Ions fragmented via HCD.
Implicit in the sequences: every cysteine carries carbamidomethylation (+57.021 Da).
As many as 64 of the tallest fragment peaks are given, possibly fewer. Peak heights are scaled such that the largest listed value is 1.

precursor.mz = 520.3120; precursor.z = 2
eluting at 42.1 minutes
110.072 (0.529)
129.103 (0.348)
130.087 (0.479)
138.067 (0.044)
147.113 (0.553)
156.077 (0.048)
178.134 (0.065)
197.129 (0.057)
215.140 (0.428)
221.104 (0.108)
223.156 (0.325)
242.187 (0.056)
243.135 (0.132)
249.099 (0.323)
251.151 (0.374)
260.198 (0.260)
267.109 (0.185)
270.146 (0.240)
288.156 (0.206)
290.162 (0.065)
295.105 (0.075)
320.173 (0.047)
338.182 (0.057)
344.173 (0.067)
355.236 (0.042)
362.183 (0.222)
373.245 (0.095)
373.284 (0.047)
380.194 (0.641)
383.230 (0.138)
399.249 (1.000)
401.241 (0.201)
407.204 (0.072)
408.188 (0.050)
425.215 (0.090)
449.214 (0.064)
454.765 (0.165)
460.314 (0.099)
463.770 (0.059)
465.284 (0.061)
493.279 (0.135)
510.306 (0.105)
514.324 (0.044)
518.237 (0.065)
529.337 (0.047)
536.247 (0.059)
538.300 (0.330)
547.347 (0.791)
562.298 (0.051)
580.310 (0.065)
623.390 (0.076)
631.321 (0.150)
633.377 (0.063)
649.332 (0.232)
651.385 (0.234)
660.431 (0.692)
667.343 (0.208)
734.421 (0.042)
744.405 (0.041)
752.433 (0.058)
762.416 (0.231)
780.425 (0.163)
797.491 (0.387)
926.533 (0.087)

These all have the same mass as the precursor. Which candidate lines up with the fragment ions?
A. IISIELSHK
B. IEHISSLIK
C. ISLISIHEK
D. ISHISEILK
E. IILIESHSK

The answer is IEHISSLIK, option B.

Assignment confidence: 99%
Annotated peaks: 147.113 -> y1, 260.198 -> y2, 373.284 -> y3, 460.314 -> y4, 547.347 -> y5, 660.431 -> y6, 797.491 -> y7, 399.249 -> y7^2+, 926.533 -> y8, 463.770 -> y8^2+, 243.135 -> b2, 380.194 -> b3, 493.279 -> b4, 580.310 -> b5, 667.343 -> b6, 780.425 -> b7, 129.103 -> y1-H2O, 130.087 -> y1-NH3, 242.187 -> y2-H2O, 529.337 -> y5-H2O, 454.765 -> y8-H2O^2+, 362.183 -> b3-H2O, 562.298 -> b5-H2O, 649.332 -> b6-H2O, 762.416 -> b7-H2O, 215.140 -> a2, 465.284 -> a4, 752.433 -> a7, 223.156 -> int. HI-CO, 249.099 -> int. EH-H2O, 251.151 -> int. HI, 267.109 -> int. EH, 270.146 -> int. ISS-H2O, 288.156 -> int. ISS, 320.173 -> int. HIS-H2O, 338.182 -> int. HIS, 401.241 -> int. ISSL, 425.215 -> int. HISS, 110.072 -> H immonium